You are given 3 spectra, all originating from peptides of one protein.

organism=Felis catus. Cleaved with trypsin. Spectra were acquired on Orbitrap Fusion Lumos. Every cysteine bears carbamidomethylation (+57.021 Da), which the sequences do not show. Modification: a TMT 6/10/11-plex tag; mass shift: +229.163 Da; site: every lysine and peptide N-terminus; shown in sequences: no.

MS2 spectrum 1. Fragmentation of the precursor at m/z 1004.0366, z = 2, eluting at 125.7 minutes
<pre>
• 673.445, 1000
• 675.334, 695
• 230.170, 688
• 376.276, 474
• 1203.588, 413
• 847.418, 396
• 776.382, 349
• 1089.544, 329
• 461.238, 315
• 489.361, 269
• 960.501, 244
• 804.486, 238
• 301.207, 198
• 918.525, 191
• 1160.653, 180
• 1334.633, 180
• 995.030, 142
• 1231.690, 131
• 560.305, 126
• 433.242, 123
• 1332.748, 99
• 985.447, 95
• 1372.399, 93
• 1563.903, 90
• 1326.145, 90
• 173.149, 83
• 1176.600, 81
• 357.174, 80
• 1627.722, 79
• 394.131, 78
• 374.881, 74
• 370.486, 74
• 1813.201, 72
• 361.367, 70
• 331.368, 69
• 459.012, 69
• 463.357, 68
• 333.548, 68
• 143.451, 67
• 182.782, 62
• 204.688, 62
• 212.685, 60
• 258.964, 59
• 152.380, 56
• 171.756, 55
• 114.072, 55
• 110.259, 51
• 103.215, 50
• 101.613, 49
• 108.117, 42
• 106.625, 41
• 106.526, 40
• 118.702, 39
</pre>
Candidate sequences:
- ACVDTALENMPSLK	0.99
Peak annotations: y(1) = 376.28 | y(2) = 489.36 | y(4) = 673.45 | y(5) = 804.49 | y(6) = 918.53 | y(8) = 1160.65 | y(9) = 1231.69 | y(10) = 1332.75 | b(1) = 301.21 | b(2) = 461.24 | b(3) = 560.31 | b(4) = 675.33 | b(5) = 776.38 | b(6) = 847.42 | b(7) = 960.50 | b(8) = 1089.54 | b(9) = 1203.59 | b(10) = 1334.63 | a(2) = 433.24 | p-H2O^2 = 995.03 | internal LEN = 357.17 | whole tag = 230.17

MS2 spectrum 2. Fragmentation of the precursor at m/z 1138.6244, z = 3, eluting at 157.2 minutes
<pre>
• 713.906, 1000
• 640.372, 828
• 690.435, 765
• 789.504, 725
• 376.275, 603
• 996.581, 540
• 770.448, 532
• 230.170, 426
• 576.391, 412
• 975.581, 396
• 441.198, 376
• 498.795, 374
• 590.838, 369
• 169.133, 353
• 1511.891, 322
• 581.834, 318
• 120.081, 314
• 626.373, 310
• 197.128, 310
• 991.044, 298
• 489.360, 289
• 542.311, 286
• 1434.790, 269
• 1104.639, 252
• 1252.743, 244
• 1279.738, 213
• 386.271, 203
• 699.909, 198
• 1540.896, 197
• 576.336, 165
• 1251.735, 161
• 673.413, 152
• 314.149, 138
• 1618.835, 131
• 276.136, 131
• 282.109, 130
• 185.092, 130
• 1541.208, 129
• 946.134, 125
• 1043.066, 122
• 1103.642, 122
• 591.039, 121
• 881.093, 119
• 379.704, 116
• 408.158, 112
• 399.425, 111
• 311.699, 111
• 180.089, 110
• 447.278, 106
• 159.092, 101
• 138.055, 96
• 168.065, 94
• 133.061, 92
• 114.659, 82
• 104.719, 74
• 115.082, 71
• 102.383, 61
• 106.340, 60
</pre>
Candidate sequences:
- RPVLWDSPVFLPVEDPSFQWVNSLK	0.99
Peak annotations: y(1) = 376.28 | y(2) = 489.36 | y(3) = 576.39 | y(4) = 690.44 | y(5) = 789.50 | y(6) = 975.58 | y(7) = 1103.64 | y(10) = 1434.79 | b(1) = 386.27 | b(6) = 996.58 | b(6)^2 = 498.80 | b(7)^2 = 542.31 | b(8)^2 = 590.84 | b(9) = 1279.74 | b(9)^2 = 640.37 | b(10)^2 = 713.91 | b(11)^2 = 770.45 | y(4)-NH3 = 673.41 | b(8)-H2O^2 = 581.83 | a(9) = 1251.74 | internal PV-CO = 169.13 | internal SP = 185.09 | internal PV = 197.13 | internal FQ = 276.14 | internal PVED = 441.20 | imm. F = 120.08 | imm. W = 159.09 | whole tag = 230.17 | a(9) M+1 = 1252.74

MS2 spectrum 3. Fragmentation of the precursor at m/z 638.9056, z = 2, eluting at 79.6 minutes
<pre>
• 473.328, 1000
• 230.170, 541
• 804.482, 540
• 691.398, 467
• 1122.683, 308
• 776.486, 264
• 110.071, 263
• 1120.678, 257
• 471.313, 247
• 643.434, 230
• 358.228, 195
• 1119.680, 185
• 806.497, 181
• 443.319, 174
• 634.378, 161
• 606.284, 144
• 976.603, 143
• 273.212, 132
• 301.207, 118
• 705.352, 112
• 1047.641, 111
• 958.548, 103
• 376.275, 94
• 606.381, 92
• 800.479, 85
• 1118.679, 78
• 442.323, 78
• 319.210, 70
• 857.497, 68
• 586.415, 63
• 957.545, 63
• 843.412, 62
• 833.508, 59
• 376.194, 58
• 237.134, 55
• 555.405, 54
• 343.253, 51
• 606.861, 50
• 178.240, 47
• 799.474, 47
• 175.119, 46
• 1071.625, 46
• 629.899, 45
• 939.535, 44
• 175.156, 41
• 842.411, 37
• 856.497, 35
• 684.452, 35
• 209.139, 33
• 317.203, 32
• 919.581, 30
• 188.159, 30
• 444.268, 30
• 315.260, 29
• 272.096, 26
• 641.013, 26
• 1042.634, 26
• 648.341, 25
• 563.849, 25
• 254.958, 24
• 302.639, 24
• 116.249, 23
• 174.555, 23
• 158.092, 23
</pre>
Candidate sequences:
- AGLYGLPK	0.99
Peak annotations: y(1) = 376.28 | y(2) = 473.33 | y(3) = 586.42 | y(4) = 643.43 | y(5) = 806.50 | y(6) = 919.58 | y(7) = 976.60 | b(1) = 301.21 | b(2) = 358.23 | b(3) = 471.31 | b(4) = 634.38 | b(5) = 691.40 | b(6) = 804.48 | a(1) = 273.21 | a(3) = 443.32 | a(4) = 606.38 | a(6) = 776.49 | p-H2O^2 = 629.90 | whole tag = 230.17

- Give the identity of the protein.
  Fatty acid synthase (FASN, A0ABI7YDG3).